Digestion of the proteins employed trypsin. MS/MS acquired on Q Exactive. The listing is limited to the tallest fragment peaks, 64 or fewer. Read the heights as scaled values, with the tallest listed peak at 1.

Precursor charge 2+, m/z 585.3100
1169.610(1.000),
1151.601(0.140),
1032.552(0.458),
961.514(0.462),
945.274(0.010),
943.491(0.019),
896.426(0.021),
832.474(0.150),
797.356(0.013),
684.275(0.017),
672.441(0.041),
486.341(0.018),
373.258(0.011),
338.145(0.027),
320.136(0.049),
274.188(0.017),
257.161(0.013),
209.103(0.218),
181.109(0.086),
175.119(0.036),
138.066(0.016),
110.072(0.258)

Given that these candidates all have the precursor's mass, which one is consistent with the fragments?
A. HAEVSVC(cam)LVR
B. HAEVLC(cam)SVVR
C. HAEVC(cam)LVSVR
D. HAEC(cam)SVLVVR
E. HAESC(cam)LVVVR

Candidate D.

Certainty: firm
Explained peaks:
p: 1169.610
y8: 961.514
y9: 1032.552
imm H: 110.072
b2: 209.103
y7: 832.474
a2: 181.109
b3-H2O: 320.136
y6: 672.441
y1: 175.119
b3: 338.145
b8: 896.426
y8-H2O: 943.491
y4: 486.341
b6: 684.275
y2: 274.188
b7: 797.356
y2-NH3: 257.161
y3: 373.258